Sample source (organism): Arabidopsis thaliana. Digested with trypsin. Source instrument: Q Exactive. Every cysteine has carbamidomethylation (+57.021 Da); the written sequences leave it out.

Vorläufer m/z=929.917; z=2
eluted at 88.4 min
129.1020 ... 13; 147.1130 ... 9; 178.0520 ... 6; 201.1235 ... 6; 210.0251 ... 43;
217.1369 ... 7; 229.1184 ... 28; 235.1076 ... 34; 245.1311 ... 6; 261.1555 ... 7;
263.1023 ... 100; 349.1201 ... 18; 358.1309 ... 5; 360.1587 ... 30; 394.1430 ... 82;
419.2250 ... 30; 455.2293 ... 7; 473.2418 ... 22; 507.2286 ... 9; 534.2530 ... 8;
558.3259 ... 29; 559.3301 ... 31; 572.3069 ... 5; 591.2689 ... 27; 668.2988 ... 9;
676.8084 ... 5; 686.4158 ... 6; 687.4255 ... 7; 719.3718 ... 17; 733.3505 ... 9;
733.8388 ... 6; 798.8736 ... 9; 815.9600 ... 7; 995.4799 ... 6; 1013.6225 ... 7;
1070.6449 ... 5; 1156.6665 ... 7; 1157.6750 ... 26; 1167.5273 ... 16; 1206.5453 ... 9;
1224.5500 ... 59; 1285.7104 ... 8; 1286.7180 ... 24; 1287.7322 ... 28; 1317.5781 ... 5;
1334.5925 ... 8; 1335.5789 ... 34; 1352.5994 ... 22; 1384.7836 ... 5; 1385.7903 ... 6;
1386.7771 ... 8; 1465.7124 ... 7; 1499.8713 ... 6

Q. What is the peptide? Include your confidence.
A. DFMIQGGDFEKGN(deam)GTGGK
Match confidence: very strong, 99%

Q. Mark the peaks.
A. 147.11 -> y1, 261.16 -> y3, 419.23 -> y5, 534.25 -> y6, 591.27 -> y7, 719.37 -> y8, 995.48 -> y10, 1167.53 -> y12, 1224.55 -> y13, 1352.60 -> y14, 676.81 -> y14++, 733.35 -> y15++, 798.87 -> y16++, 263.10 -> b2, 394.14 -> b3, 507.23 -> b4, 129.10 -> y1-H2O, 1206.55 -> y13-H2O, 1334.59 -> y14-H2O, 1335.58 -> y14-NH3, 668.30 -> y14-NH3++, 235.11 -> a2, 217.14 -> MI-CO internal, 245.13 -> MI internal

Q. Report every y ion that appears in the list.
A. y1, y3, y5, y6, y7, y8, y10, y12, y13, y14, y15 and y16.

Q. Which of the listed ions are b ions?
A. b2, b3 and b4.